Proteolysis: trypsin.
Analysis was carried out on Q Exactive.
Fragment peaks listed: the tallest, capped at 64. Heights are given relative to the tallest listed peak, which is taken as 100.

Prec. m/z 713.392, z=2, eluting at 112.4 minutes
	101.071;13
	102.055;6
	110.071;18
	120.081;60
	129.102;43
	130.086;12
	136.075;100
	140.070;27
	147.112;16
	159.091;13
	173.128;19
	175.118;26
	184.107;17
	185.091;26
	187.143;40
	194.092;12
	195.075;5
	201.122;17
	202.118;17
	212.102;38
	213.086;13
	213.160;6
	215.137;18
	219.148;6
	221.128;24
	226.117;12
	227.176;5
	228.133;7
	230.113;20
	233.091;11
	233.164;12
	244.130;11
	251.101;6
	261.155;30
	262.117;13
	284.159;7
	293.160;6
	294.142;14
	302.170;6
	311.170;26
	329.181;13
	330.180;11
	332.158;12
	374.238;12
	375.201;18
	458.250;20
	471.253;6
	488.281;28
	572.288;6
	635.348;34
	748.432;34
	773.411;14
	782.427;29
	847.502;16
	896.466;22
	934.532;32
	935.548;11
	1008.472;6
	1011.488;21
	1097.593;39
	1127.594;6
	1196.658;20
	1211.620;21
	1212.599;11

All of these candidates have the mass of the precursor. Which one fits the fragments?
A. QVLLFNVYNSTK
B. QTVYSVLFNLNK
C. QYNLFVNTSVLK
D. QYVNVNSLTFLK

Result: B, QTVYSVLFNLNK. b and y ions with a match: 2 for A, 12 for B, 1 for C and 1 for D.

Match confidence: high
Ions assigned: 101.071 -> a1+, 120.081 -> F immonium, 129.102 -> y1-H2O+, 130.086 -> y1-NH3+, 136.075 -> Y immonium, 147.112 -> y1+, 173.128 -> internal TV-CO, 201.122 -> internal TV, 202.118 -> a2+, 212.102 -> b2-H2O+, 213.086 -> b2-NH3+, 213.160 -> internal VL, 228.133 -> internal NL, 230.113 -> b2+, 233.091 -> internal YS-H2O, 244.130 -> y2-NH3+, 251.101 -> internal YS, 261.155 -> y2+, 262.117 -> internal FN, 311.170 -> b3-H2O+, 329.181 -> b3+, 374.238 -> y3+, 375.201 -> internal LFN, 471.253 -> y4-NH3+, 488.281 -> y4+, 635.348 -> y5+, 748.432 -> y6+, 773.411 -> b7-H2O+, 847.502 -> y7+, 934.532 -> y8+, 1097.593 -> y9+, 1196.658 -> y10+